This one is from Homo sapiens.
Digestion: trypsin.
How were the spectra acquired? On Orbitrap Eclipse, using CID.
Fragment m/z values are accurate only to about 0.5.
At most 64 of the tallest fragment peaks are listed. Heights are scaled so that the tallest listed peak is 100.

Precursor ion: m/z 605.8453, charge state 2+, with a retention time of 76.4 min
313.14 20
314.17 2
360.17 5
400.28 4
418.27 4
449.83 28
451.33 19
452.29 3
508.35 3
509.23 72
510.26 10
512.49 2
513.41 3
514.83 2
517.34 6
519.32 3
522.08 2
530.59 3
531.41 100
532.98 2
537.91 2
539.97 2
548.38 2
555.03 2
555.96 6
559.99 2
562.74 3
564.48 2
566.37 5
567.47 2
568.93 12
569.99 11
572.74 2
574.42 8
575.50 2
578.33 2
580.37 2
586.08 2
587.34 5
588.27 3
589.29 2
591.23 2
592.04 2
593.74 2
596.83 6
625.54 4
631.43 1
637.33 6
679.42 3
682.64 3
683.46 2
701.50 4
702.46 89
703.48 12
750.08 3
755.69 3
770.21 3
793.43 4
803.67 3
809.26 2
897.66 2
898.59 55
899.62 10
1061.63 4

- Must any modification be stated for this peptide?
  Yes, namely a TMTpro tag on the N-terminus.

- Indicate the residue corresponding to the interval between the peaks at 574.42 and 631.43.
  The gap comes to 57.01. The residue that fits is glycine (G), residue mass 57.02.

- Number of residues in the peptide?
  Residues: 9.

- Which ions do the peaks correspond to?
  702.46 is b5 | 509.23 is y4 | 898.59 is b7 | 313.14 is y2 | 703.48 is b5+i | 510.26 is y4+i | 899.62 is b7+i | 574.42 is b3 | 637.33 is y6 | 596.83 is precursor-H2O²⁺ | 793.43 is y8 | 418.27 is b1 | 1061.63 is b8 | 575.50 is b3+i | 631.43 is b4

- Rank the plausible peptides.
  [+304.2071]-IGVGAPVYM (prob. 0.99)

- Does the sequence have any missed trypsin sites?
  Missed cleavages: none.

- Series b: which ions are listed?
  b1, b3, b4, b5, b7 and b8.

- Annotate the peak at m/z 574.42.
  m/z 574.42, ion b3, the first 3 residues (IGV), charge 1+.

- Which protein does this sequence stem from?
  Core histone macro-H2A.1 (MACROH2A1, O75367), residues 41 to 49.